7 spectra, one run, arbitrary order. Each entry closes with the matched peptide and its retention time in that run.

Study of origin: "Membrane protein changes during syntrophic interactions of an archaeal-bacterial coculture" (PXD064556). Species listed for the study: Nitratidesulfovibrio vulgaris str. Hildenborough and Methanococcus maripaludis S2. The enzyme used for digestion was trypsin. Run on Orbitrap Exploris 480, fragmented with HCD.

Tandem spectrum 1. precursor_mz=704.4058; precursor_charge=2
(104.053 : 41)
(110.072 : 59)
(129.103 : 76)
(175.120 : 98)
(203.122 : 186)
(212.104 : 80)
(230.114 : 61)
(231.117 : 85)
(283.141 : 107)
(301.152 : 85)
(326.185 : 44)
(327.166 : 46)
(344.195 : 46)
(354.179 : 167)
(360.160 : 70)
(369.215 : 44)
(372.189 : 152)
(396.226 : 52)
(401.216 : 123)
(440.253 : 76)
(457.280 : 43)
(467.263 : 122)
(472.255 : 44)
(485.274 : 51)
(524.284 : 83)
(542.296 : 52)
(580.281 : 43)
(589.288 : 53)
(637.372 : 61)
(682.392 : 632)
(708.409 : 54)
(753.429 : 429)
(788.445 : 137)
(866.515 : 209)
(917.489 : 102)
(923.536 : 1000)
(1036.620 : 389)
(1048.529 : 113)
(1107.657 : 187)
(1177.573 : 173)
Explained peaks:
- 923.536: y9
- 682.392: y6
- 753.429: y7
- 1036.620: y10
- 866.515: y8
- 1107.657: y11
- 354.179: b5-18
- 372.189: b5
- 401.216: y3
- 467.263: b6-18
- 283.141: b4-18
- 175.120: y1
- 301.152: b4
- 524.284: b7-18
- 212.104: b3-18
- 230.114: b3
- 637.372: b8-18
- 708.409: b9-18
- 542.296: b7
- 485.274: b6
- 344.195: a5
- 472.255: y4
- 457.280: a6
Best hit: AGTAALGLAPLAPER (prob. 99%)
Probably co-isolated: MVEMEGWLKER/2 at m/z 704.35, with b2 231.117, b3 360.160, y6 788.445, y7 917.489, y8 1048.529, y9 1177.573
Retention time: 28.4 min

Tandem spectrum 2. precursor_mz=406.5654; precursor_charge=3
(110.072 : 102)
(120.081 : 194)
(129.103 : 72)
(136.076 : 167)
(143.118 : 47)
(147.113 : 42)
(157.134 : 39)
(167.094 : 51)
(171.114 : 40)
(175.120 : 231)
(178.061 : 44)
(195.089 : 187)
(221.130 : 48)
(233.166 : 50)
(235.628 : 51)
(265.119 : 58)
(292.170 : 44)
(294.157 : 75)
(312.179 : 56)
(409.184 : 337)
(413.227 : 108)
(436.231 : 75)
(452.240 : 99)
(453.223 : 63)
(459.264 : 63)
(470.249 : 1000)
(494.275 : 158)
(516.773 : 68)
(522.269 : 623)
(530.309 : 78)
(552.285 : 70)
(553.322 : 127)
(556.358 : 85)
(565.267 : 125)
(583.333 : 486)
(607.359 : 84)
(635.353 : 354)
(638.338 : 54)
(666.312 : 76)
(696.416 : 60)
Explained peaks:
- 470.249: y4
- 522.269: b5
- 583.333: y5
- 635.353: b6
- 409.184: b4
- 175.120: y1
- 195.089: b2
- 494.275: a5
- 413.227: y3
- 110.072: immonium H
- 452.240: y4-18
- 607.359: a6
- 294.157: b3
- 453.223: y4-17
- 696.416: y6
- 312.179: y2
- 167.094: a2
- 235.628: y4^2
- 143.118: internal IG-28
- 292.170: y5^2
- 171.114: internal IG
Best hit: GHVDILIGTHR (prob. 99%)
Retention time: 15.9 min

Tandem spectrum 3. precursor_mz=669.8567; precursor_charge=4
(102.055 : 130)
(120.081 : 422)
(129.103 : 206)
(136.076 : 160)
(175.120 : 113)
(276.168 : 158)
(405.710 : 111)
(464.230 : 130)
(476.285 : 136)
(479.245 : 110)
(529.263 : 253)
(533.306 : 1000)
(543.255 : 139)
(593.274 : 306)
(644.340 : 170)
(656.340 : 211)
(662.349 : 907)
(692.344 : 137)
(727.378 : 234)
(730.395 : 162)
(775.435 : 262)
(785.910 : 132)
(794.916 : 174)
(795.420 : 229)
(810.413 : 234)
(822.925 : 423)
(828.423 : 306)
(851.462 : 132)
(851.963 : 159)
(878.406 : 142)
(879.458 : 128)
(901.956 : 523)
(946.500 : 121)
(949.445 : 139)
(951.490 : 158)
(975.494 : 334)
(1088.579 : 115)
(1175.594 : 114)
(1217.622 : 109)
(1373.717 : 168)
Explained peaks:
- 533.306: y5
- 662.349: y6
- 901.956: b17^2
- 120.081: immonium F
- 975.494: b9
- 828.423: b8
- 775.435: y7
- 727.378: b7
- 810.413: b8-18
- 795.420: y15^2 isotope
- 656.340: b6
- 794.916: y15^2
- 644.340: y6-18
- 1373.717: b13
- 730.395: y14^2
- 851.963: y16^2 isotope
- 951.490: b18^2
- 276.168: y2
- 543.255: b5
- 476.285: y4
- 851.462: y16^2
- 785.910: y15-18^2
- 102.055: a1
- 1088.579: b10
- 1175.594: y11
- 175.120: y1
- 405.710: b8-18^2
- 479.245: b9-18^2
- 1217.622: b11
Best hit: ERDAALATFLEGVKEGDVLEGTVTR (prob. 99%)
Retention time: 40.5 min

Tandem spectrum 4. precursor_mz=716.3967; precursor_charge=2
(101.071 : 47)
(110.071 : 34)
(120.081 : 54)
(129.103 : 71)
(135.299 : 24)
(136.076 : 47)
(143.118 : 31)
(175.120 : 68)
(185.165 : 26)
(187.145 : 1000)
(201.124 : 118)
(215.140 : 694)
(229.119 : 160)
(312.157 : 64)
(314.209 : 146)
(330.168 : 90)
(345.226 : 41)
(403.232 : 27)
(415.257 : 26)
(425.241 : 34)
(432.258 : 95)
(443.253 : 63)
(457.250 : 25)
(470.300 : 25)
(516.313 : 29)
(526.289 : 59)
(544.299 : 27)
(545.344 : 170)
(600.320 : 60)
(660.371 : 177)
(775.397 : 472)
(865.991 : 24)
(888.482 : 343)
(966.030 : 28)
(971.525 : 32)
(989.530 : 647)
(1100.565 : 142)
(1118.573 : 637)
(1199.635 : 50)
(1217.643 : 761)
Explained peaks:
- 187.145: a2
- 1217.643: y11
- 215.140: b2
- 989.530: y9
- 1118.573: y10
- 775.397: y7
- 888.482: y8
- 660.371: y6
- 545.344: y5
- 229.119: internal VE
- 314.209: b3
- 1100.565: y10-18
- 201.124: internal LS
- 432.258: y4
- 330.168: internal VET
- 175.120: y1
- 312.157: internal VET-18
- 443.253: b4
- 600.320: y11-18^2
- 526.289: b5-18
- 1199.635: y11-18
- 345.226: y3
- 425.241: b4-18
- 971.525: y9-18
- 544.299: b5
- 415.257: a4
Best hit: TIVETIDDLSGLR (prob. 99%)
Retention time: 40.0 min

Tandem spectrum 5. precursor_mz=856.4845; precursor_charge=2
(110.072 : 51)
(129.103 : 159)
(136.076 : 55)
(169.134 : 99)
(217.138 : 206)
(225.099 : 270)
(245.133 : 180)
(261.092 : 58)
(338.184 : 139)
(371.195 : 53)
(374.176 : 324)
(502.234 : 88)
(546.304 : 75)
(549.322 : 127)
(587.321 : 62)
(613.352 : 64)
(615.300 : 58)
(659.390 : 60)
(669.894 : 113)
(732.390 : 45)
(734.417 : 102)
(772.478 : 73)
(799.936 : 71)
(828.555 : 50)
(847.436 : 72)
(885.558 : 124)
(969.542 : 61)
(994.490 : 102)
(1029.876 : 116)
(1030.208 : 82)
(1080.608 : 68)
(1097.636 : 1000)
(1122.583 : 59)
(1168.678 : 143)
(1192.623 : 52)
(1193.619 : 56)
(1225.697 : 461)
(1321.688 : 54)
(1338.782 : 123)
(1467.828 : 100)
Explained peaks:
- 1097.636: y9
- 1225.697: y11
- 374.176: b3
- 217.138: a2
- 245.133: b2
- 129.103: y1-18
- 1168.678: y10
- 549.322: y9^2
- 885.558: y7
- 1338.782: y12
- 669.894: y12^2
- 734.417: y13^2
- 1467.828: y13
- 546.304: y4
- 772.478: y6
- 799.936: y14^2
- 1080.608: y9-17
- 613.352: y11^2
- 659.390: y5
- 261.092: internal ME
- 371.195: internal ELGA
Best hit: LMELGAPDIIIRNEK (prob. 99%)
Retention time: 30.0 min

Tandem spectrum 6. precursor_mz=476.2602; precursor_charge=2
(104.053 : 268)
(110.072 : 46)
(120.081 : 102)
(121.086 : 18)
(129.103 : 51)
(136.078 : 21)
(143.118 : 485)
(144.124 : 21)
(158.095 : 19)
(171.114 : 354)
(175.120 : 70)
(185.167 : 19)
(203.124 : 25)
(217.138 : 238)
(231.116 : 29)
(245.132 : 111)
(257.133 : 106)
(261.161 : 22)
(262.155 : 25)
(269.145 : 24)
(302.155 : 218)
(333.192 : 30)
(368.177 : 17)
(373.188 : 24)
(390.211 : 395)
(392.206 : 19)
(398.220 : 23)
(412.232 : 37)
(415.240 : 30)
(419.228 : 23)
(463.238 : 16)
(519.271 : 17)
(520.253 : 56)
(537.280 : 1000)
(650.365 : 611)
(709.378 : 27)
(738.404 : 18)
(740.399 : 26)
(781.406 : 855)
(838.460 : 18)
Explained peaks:
- 537.280: y5
- 781.406: y7
- 650.365: y6
- 143.118: a2
- 390.211: y4
- 171.114: b2
- 104.053: immonium M
- 217.138: internal ML-28
- 302.155: b3
- 245.132: internal ML
- 120.081: immonium F
- 175.120: y1
- 520.253: y5-17
- 333.192: y3
- 415.240: b4
- 231.116: internal VM
- 203.124: internal VM-28
- 262.155: y2
- 373.188: y4-17
- 269.145: y5^2
- 261.161: internal LF
- 158.095: y1-17
- 121.086: immonium F isotope
- 519.271: y5-18
Best hit: AVMLFGASR (prob. 99%)
Retention time: 27.3 min

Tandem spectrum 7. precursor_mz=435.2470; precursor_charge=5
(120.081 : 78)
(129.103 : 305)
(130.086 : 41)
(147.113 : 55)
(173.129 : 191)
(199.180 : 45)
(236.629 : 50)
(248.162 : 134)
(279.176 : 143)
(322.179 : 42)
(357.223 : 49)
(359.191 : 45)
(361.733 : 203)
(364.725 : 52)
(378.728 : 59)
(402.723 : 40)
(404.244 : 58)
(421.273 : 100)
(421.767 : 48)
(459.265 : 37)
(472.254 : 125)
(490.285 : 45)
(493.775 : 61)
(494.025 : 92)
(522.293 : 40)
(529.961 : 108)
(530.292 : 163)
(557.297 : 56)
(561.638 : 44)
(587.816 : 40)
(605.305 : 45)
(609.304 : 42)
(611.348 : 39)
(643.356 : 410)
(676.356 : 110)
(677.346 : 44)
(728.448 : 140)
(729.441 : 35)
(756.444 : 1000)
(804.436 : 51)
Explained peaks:
- 129.103: y1-18
- 173.129: a2
- 530.292: y15^3 isotope
- 248.162: y2
- 472.254: b4
- 676.356: y6
- 529.961: y15^3
- 557.297: b10^2
- 147.113: y1
- 804.436: y7
- 236.629: b4^2
- 357.223: b3
- 490.285: y4
- 359.191: y3-18
- 605.305: y5
- 561.638: b16^3
- 130.086: y1-17
- 587.816: y11^2
- 402.723: y7^2
- 459.265: y8^2
Best hit: SIRDLGDKLDAALKADIETK (prob. 99%)
Retention time: 33.8 min